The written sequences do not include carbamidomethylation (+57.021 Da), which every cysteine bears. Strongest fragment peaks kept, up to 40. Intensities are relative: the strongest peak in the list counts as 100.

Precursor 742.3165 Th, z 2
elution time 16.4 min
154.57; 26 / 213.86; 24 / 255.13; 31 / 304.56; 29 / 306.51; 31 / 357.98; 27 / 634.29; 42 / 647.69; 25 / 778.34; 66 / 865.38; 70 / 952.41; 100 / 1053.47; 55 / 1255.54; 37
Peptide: IDDSTSSGSGGGGSGSR
Confidence: 90%
Chemical formula: C54H90N20O29
Monoisotopic mass: 1482.6183 Da
Precursor mass error: +0.1 ppm
Share of listed intensity explained: 66%
Organism: Hypsibius exemplaris
Observed mass: 1482.618 Da
Order not fixed by the main ion series: I1-D2, D3-S4, G8-S9, G10-R17
What each peak is:
634.29,y8
778.34,y10
865.38,y11
952.41,y12
1053.47,y13
1255.54,y15

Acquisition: Species in the dataset: Ramazzottius varieornatus and Hypsibius exemplaris. Conditions of this sample: material: storage cells; treatment: starved 48 h. Protein digestion was performed with trypsin. How were the spectra acquired? On Orbitrap Exploris 480, using HCD.